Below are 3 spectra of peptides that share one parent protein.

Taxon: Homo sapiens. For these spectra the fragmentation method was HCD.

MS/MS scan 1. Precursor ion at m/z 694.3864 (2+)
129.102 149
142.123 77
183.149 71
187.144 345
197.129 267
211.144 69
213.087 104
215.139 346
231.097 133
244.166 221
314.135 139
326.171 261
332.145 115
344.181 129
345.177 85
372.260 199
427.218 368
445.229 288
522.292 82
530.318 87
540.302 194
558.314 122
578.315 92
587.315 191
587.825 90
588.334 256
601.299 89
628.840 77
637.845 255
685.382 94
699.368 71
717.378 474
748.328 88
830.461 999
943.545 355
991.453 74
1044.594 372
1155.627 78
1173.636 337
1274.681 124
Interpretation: ITETIIETDKPK
Est. probability: 99%
Runners-up: none found
Annotated peaks: 830.461: y(7), 717.378: y(6), 1044.594: y(9), 427.218: b(4)-H2O, 943.545: y(8), 215.139: b(2), 187.144: a(2), 1173.636: y(10), 445.229: b(4), 197.129: b(2)-H2O, 326.171: b(3)-H2O, 588.334: y(5), 637.845: y(11)++, 244.166: y(2), 372.260: y(3), 540.302: b(5)-H2O, 129.102: y(1)-H2O, 314.135: int TET-H2O, 231.097: int TE, 344.181: b(3), 1274.681: y(11), 558.314: b(5), 332.145: int TET, 213.087: int TE-H2O, 685.382: prec-H2O++, 578.315: y(10)-H2O++, 530.318: a(5), 345.177: int TDK, 1155.627: y(10)-H2O, 628.840: y(11)-H2O++, 699.368: y(6)-H2O

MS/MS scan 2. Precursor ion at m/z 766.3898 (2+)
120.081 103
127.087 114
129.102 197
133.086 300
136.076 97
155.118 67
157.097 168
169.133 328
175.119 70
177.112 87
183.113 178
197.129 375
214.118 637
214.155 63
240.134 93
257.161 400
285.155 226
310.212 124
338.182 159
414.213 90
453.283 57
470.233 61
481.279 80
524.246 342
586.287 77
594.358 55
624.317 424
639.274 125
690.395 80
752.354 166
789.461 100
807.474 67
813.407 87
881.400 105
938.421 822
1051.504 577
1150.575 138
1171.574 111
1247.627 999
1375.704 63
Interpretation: GVGAPVIGEIDGEYR
Est. probability: 99%
Runners-up: none found
Annotated peaks: 1247.627: y(11), 938.421: y(8), 214.118: b(3), 1051.504: y(9), 624.317: y(11)++, 257.161: a(4), 197.129: int PV, 524.246: y(4), 169.133: int PV-CO, 285.155: b(4), 129.102: a(2), 157.097: b(2), 752.354: y(6), 338.182: y(2), 1150.575: y(10), 639.274: y(5), 310.212: int PVI, 881.400: y(7), 136.076: Y immonium, 481.279: b(6), 175.119: y(1), 453.283: a(6), 594.358: b(7)

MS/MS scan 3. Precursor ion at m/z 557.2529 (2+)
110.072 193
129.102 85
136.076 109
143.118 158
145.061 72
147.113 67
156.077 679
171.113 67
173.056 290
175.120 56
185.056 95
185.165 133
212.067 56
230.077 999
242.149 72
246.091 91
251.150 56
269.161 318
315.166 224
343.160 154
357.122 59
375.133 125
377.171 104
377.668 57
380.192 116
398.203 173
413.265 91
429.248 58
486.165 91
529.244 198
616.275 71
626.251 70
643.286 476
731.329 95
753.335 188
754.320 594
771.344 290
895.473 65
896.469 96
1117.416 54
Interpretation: DGGLQNMELH
Est. probability: 99%
Runners-up: none found
Annotated peaks: 230.077: b(3), 156.077: y(1), 754.320: y(6)-NH3, 643.286: y(5), 269.161: y(2), 173.056: b(2), 771.344: y(6), 315.166: a(4), 529.244: y(4), 110.072: H immonium, 753.335: y(6)-H2O, 398.203: y(3), 143.118: int GL-CO, 343.160: b(4), 375.133: int NME, 380.192: y(3)-H2O, 377.171: y(6)-H2O++, 246.091: int NM, 242.149: int LQ, 145.061: a(2), 171.113: int GL, 357.122: int NME-H2O, 251.150: y(2)-H2O, 212.067: b(3)-H2O

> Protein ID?
Coatomer subunit delta (ARCN1, P48444).

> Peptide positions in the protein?
ITETIIETDKPK (200-211), DGGLQNMELH (289-298), GVGAPVIGEIDGEYR (416-430).

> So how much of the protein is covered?
7% of the protein: 37 of 511 residues.